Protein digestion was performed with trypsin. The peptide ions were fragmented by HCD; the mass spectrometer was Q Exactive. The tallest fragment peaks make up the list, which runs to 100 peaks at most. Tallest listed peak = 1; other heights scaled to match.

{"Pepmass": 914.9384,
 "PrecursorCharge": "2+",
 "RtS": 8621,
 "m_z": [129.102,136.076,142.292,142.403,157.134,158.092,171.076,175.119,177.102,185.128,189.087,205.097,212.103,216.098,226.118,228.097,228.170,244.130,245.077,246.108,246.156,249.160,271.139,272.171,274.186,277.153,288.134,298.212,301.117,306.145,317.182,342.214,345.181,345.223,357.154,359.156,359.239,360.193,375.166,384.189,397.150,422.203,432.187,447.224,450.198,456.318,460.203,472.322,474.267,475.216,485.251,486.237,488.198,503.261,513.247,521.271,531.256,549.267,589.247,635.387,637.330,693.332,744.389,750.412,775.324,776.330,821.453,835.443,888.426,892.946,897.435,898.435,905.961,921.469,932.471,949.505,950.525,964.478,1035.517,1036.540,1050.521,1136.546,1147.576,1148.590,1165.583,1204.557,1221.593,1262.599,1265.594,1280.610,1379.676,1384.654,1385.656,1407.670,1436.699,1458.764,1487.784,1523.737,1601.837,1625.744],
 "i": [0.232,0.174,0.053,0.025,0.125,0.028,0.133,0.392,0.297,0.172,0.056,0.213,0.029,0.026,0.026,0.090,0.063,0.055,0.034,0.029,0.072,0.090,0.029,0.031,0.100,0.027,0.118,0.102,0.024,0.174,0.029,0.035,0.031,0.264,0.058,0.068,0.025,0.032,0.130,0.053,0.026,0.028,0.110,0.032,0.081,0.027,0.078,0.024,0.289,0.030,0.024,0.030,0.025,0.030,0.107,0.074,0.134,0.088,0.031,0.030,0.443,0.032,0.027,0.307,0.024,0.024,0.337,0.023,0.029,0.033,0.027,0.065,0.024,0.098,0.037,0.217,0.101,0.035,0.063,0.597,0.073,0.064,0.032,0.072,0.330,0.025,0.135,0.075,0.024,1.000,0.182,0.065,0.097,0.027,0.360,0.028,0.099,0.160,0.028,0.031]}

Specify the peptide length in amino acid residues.
Length: 17 residues.

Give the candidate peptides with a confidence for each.
GFTSGVDESQALYEAVR
Assignment confidence: 0.99
Also possible: none

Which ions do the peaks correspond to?
175.119 → y1
274.186 → y2
345.223 → y3
474.267 → y4
637.330 → y5
750.412 → y6
821.453 → y7
949.505 → y8
1036.540 → y9
1165.583 → y10
1280.610 → y11
1379.676 → y12
1436.699 → y13
1523.737 → y14
205.097 → b2
306.145 → b3
450.198 → b5
549.267 → b6
158.092 → y1-NH3
1147.576 → y10-H2O
1262.599 → y11-H2O
288.134 → b3-H2O
375.166 → b4-H2O
432.187 → b5-H2O
531.256 → b6-H2O
775.324 → b8-H2O
177.102 → a2
422.203 → a5
521.271 → a6
157.134 → int(AL-CO)
171.076 → int(TS-H2O)
185.128 → int(AL)
189.087 → int(TS)
216.098 → int(SQ)
226.118 → int(SGV-H2O)
228.097 → int(TSG-H2O)
244.130 → int(SGV)
245.077 → int(DE)
246.108 → int(TSG)
249.160 → int(LY-CO)
277.153 → int(LY)
359.156 → int(SGVD)
136.076 → immonium Y

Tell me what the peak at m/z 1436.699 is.
m/z 1436.699 corresponds to y13, i.e. the last 13 residues (GVDESQALYEAVR), charge 1+.

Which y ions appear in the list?
y1, y2, y3, y4, y5, y6, y7, y8, y9, y10, y11, y12, y13 and y14.

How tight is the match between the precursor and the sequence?
Referenced to the computed m/z of 914.9392, the error is -0.9 ppm.